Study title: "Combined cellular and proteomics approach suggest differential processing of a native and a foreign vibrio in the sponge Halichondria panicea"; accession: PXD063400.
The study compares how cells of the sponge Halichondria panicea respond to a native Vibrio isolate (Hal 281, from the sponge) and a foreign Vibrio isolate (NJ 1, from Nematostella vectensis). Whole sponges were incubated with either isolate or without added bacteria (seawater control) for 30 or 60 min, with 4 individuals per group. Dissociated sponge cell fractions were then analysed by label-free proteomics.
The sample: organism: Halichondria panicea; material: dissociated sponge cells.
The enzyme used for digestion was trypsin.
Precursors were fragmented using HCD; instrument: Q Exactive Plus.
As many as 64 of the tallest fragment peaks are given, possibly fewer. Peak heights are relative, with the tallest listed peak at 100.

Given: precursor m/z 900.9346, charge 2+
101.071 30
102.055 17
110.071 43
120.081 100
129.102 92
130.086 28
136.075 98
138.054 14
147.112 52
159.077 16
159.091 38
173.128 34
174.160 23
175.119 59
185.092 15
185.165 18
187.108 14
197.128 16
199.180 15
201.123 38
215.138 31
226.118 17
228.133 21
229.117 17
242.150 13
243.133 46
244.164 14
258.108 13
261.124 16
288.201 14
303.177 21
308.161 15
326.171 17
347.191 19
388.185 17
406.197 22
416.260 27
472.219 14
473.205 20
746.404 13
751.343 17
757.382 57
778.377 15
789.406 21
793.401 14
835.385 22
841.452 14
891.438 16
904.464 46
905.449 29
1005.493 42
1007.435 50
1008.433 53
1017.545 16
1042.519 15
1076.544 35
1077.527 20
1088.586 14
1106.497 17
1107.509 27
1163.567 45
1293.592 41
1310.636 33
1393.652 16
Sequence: QTLM(+15.99)FSATFPEEVQR with an M+1 precursor
How sure: 95%
Competing matches: none close
Theoretical neutral mass: 1798.8560 Da | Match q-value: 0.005 | Observed mass: 1799.855 Da (M+1 peak) | Residues the ladder does not order: Q1-M4, T8-F9, P10-V13
Assignments: a1 at 101.071 | imm E at 102.055 | imm F at 120.081 | y1 at 175.119 | y2 at 303.177 | b3-NH3 at 326.171 | b4-H2O at 472.219 | b4-NH3 at 473.205 | y6 at 757.382 | y8 at 1005.493 | y9 at 1076.544 | y10 at 1163.567 | y11 at 1310.636